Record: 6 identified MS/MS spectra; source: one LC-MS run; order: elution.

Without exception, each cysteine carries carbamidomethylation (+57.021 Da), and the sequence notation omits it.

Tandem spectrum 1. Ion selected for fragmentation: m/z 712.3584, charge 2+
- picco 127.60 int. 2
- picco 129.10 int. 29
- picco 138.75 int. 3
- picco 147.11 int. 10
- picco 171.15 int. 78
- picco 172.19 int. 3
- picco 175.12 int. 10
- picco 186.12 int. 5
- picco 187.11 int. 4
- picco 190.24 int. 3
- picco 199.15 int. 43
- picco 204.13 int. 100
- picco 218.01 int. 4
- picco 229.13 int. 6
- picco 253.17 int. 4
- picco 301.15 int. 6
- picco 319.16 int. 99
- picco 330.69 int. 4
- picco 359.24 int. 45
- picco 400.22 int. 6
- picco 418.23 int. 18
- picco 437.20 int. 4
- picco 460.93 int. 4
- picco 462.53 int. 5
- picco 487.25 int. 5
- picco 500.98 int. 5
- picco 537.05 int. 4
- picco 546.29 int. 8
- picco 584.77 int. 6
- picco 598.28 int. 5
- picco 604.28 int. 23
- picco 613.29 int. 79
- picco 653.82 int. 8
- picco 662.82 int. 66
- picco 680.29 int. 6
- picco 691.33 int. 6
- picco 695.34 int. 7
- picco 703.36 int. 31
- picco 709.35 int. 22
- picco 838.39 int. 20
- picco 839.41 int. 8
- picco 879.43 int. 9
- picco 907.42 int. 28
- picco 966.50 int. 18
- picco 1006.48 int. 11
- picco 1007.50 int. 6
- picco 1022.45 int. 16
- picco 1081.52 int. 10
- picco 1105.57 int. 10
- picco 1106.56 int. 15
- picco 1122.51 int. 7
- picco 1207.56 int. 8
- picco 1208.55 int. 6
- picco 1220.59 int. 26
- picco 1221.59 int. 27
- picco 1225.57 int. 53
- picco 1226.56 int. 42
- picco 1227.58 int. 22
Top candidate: VVGSDKEYQVN[Deamidated]GK - 99%
Error: +2.2 ppm; Source protein: Neuronal-specific septin-3 (SEPTIN3, Q9UH03); Protein positions: 263-275; Residues whose order the peaks leave open: G3-S4
Labelled peaks: 147.11 [y1]; 204.13 [y2]; 319.16 [y3]; 418.23 [y4]; 546.29 [y5]; 709.35 [y6]; 838.39 [y7]; 966.50 [y8]; 1081.52 [y9]; 1225.57 [y11]; 613.29 [y11^2+]; 662.82 [y12^2+]; 199.15 [b2]; 1006.48 [b9]; 1220.59 [b11]; 129.10 [y1-18]; 186.12 [y2-18]; 187.11 [y2-17]; 301.15 [y3-18]; 400.22 [y4-18]; 1207.56 [y11-18]; 1208.55 [y11-17]; 604.28 [y11-18^2+]; 653.82 [y12-18^2+]; 171.15 [a2]; 703.36 [parent-18^2+]; 1221.59 [b11 isotope]

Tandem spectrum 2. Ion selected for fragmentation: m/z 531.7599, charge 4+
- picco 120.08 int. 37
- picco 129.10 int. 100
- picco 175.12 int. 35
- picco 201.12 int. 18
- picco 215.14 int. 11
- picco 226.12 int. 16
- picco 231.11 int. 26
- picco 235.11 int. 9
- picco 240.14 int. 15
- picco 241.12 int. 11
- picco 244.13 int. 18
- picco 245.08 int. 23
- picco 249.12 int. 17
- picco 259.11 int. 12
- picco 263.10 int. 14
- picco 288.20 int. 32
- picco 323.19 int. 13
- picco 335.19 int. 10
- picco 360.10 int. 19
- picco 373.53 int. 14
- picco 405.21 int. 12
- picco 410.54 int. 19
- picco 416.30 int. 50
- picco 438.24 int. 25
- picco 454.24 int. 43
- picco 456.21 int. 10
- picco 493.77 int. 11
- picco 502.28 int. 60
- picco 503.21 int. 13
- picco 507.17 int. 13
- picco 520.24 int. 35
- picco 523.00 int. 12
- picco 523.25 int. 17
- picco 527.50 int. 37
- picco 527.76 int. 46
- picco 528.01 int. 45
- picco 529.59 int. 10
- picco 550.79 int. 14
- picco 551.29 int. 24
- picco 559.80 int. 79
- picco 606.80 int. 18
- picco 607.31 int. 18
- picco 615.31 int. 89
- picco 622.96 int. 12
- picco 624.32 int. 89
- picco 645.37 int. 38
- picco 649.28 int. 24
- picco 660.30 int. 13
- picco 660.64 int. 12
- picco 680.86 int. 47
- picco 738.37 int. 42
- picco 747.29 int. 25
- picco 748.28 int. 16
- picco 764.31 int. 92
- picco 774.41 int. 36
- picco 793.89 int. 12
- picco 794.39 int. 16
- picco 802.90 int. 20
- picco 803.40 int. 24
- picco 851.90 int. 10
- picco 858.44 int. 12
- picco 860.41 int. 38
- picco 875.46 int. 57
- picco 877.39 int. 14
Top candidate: KEFDEDLEDKTENDKIR - 99%
Error: +4.1 ppm; Source protein: Neuronal-specific septin-3 (SEPTIN3, Q9UH03); Protein positions: 239-255; Residues whose order the peaks leave open: K1-E2, N13-D14
Labelled peaks: 175.12 [y1]; 288.20 [y2]; 416.30 [y3]; 645.37 [y5]; 323.19 [y5^2+]; 774.41 [y6]; 875.46 [y7]; 438.24 [y7^2+]; 502.28 [y8^2+]; 335.19 [y8^3+]; 559.80 [y9^2+]; 373.53 [y9^3+]; 624.32 [y10^2+]; 680.86 [y11^2+]; 454.24 [y11^3+]; 738.37 [y12^2+]; 802.90 [y13^2+]; 860.41 [y14^2+]; 622.96 [y15^3+]; 405.21 [b3]; 520.24 [b4]; 649.28 [b5]; 764.31 [b6]; 877.39 [b7]; 858.44 [y7-17]; 493.77 [y8-17^2+]; 550.79 [y9-18^2+]; 551.29 [y9-17^2+]; 615.31 [y10-18^2+]; 793.89 [y13-18^2+]; 851.90 [y14-17^2+]; 240.14 [b2-18]; 241.12 [b2-17]; 503.21 [b4-17]; 747.29 [b6-17]; 527.50 [parent-17^4+]; 235.11 [internal FD-28]; 244.13 [internal DK]; 245.08 [internal DE]; 263.10 [internal FD]; 360.10 [internal DED]; 507.17 [internal FDED]; 120.08 [immonium F]; 527.76 [parent-17^4+ isotope]; 528.01 [parent-17^4+ 2nd isotope]; 794.39 [y13-18^2+ isotope]; 803.40 [y13^2+ isotope]

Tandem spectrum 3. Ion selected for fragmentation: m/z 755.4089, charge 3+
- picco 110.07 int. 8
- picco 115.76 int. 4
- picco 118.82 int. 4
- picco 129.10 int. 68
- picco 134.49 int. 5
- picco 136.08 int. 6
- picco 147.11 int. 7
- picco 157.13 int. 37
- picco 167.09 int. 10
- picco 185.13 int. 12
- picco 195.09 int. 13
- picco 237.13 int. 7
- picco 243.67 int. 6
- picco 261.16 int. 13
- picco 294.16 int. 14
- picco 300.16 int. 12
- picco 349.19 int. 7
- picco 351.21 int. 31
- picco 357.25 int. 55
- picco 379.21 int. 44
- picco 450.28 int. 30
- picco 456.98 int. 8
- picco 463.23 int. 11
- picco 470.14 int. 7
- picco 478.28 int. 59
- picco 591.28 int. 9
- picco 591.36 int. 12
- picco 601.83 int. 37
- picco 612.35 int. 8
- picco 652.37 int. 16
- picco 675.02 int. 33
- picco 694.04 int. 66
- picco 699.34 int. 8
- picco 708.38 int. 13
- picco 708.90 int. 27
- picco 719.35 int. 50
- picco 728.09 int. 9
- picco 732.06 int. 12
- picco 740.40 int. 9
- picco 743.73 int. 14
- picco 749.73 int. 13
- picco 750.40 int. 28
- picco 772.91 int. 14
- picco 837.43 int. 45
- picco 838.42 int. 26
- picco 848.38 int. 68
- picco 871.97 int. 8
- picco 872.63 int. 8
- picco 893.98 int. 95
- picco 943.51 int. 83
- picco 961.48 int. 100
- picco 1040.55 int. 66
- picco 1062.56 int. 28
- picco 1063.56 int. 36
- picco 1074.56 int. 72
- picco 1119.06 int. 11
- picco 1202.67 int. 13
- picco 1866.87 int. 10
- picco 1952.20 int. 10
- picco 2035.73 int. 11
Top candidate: AIGHVIEEGGVKMKLTVIDTPG - 90%
Error: -8.7 ppm; Source protein: Neuronal-specific septin-3 (SEPTIN3, Q9UH03); Protein positions: 107-128; Residues whose order the peaks leave open: A1-I2, G3-H4, E8-V11, K12-G22
Labelled peaks: 1202.67 [y11]; 772.91 [y15^2+]; 837.43 [y16^2+]; 893.98 [y17^2+]; 943.51 [y18^2+]; 1040.55 [y20^2+]; 694.04 [y20^3+]; 185.13 [b2]; 379.21 [b4]; 478.28 [b5]; 591.36 [b6]; 1062.56 [b11]; 157.13 [a2]; 351.21 [a4]; 749.73 [parent-17^3+]; 294.16 [internal GHV]; 110.07 [immonium H]; 1063.56 [b11 isotope]

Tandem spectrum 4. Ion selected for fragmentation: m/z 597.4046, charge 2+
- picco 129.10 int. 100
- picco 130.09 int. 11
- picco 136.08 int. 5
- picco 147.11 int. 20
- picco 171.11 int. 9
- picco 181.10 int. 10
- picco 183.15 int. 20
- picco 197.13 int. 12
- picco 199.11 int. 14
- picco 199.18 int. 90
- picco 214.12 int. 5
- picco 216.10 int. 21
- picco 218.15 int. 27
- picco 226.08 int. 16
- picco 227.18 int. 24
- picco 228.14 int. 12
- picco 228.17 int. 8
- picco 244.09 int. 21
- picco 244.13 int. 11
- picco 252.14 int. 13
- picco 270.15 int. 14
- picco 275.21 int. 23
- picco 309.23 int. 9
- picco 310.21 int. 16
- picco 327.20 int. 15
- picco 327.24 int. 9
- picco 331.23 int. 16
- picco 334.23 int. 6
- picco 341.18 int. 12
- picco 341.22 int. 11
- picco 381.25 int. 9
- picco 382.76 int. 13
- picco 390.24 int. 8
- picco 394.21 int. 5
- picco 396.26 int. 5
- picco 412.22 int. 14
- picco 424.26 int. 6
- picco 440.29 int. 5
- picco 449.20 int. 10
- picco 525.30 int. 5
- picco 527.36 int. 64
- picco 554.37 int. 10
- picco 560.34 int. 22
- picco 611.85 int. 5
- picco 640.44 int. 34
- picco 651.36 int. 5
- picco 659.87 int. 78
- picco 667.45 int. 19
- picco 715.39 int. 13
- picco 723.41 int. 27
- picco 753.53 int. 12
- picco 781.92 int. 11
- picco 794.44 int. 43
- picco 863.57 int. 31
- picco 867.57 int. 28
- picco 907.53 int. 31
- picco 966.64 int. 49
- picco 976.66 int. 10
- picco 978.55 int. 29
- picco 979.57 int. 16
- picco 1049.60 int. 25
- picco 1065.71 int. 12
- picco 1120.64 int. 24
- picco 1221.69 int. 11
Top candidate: KVVNIIPVIAK - 99%
Error: +3.3 ppm; Source protein: Neuronal-specific septin-3 (SEPTIN3, Q9UH03); Protein positions: 198-208; Residues whose order the peaks leave open: none
Labelled peaks: 147.11 [y1]; 218.15 [y2]; 331.23 [y3]; 527.36 [y5]; 640.44 [y6]; 753.53 [y7]; 867.57 [y8]; 966.64 [y9]; 1065.71 [y10]; 228.17 [b2]; 327.24 [b3]; 554.37 [b5]; 667.45 [b6]; 334.23 [b6^2+]; 382.76 [b7^2+]; 863.57 [b8]; 976.66 [b9]; 129.10 [y1-18]; 130.09 [y1-17]; 309.23 [b3-18]; 310.21 [b3-17]; 424.26 [b4-17]; 327.20 [internal VNI]; 341.22 [internal NII]; 381.25 [internal PVIA]; 440.29 [internal VNII]

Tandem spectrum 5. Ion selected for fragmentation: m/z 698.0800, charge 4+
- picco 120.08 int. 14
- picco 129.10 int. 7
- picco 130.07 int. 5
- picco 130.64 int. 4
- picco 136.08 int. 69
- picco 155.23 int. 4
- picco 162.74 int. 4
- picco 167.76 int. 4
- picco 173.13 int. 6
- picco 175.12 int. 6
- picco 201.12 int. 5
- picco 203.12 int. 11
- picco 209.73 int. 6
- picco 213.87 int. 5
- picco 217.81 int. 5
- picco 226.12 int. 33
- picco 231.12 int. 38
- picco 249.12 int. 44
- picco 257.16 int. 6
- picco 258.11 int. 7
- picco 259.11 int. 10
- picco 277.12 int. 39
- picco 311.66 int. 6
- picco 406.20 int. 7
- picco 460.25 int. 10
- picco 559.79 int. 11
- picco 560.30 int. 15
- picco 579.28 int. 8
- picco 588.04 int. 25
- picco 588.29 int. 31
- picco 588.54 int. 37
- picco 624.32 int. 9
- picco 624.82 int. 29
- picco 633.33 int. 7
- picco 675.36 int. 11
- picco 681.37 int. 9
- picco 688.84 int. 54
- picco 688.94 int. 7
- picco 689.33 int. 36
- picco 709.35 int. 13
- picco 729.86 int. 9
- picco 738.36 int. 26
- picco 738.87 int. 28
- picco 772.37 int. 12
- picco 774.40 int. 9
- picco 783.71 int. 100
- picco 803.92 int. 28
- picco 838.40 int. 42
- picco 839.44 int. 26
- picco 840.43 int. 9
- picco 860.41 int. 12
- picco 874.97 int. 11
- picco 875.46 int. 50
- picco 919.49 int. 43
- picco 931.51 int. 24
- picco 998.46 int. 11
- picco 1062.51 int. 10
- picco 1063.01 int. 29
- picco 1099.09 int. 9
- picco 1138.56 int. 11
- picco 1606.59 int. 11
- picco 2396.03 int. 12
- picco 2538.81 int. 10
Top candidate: EFYPQKEFDEDLEDKTENDKIR at M+1 - 85%; another sequence or form - 15%
Source protein: Neuronal-specific septin-3 (SEPTIN3, Q9UH03); Protein positions: 234-255; Residues whose order the peaks leave open: E1-F2, P4-Q5, E7-F8, D9-E10, D11-L12, D14-K15, T16-I21
Labelled peaks: 175.12 [y1]; 875.46 [y7]; 559.79 [y9^2+]; 624.32 [y10^2+]; 738.36 [y12^2+]; 860.41 [y14^2+]; 998.46 [y16^2+]; 1062.51 [y17^2+]; 783.71 [y19^3+]; 277.12 [b2]; 257.16 [y4-18^2+]; 729.86 [y12-17^2+]; 259.11 [b2-18]; 249.12 [a2]; 120.08 [immonium F]; 136.08 [immonium Y]; 560.30 [y9^2+ isotope]; 624.82 [y10^2+ isotope]; 738.87 [y12^2+ isotope]; 1063.01 [y17^2+ isotope]

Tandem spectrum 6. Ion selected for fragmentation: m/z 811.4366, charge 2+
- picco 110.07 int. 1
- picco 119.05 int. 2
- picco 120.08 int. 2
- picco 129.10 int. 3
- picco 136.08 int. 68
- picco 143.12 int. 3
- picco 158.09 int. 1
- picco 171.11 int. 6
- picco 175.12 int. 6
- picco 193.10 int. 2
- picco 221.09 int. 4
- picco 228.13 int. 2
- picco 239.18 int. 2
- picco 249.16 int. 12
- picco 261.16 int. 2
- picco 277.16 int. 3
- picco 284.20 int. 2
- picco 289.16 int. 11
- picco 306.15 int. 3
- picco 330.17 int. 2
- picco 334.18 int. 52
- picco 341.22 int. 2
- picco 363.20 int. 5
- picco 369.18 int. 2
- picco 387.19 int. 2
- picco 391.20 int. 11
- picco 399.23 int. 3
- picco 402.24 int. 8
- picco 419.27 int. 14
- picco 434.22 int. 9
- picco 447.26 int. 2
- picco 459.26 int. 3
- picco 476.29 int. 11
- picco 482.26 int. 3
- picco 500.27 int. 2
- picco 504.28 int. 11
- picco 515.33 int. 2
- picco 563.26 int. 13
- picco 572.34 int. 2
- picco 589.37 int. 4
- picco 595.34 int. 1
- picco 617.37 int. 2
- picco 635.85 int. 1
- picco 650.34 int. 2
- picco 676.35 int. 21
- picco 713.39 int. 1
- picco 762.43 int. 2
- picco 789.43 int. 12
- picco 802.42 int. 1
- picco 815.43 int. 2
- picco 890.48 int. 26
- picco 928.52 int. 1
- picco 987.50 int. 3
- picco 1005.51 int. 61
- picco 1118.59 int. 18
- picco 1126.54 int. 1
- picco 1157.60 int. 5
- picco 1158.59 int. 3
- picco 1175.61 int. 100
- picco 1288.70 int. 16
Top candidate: LGYIGIDTIIEQMR - 99%
Error: +2.5 ppm; Source protein: Neuronal-specific septin-3 (SEPTIN3, Q9UH03); Protein positions: 39-52; Residues whose order the peaks leave open: L1-G2, Q12-M13
Labelled peaks: 175.12 [y1]; 434.22 [y3]; 563.26 [y4]; 676.35 [y5]; 789.43 [y6]; 890.48 [y7]; 1005.51 [y8]; 1118.59 [y9]; 1175.61 [y10]; 1288.70 [y11]; 171.11 [b2]; 334.18 [b3]; 447.26 [b4]; 504.28 [b5]; 617.37 [b6]; 158.09 [y1-17]; 987.50 [y8-18]; 1157.60 [y10-18]; 1158.59 [y10-17]; 635.85 [y11-18^2+]; 815.43 [b8-18]; 928.52 [b9-18]; 143.12 [a2]; 419.27 [a4]; 476.29 [a5]; 589.37 [a6]; 193.10 [internal GY-28]; 221.09 [internal GY]; 249.16 [internal YI-28]; 277.16 [internal YI]; 284.20 [internal IGI]; 330.17 [internal IDT]; 387.19 [internal GIDT]; 391.20 [internal GYIG]; 399.23 [internal IGID]; 136.08 [immonium Y]

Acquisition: Species sampled: Homo sapiens. The data were collected using HCD fragmentation.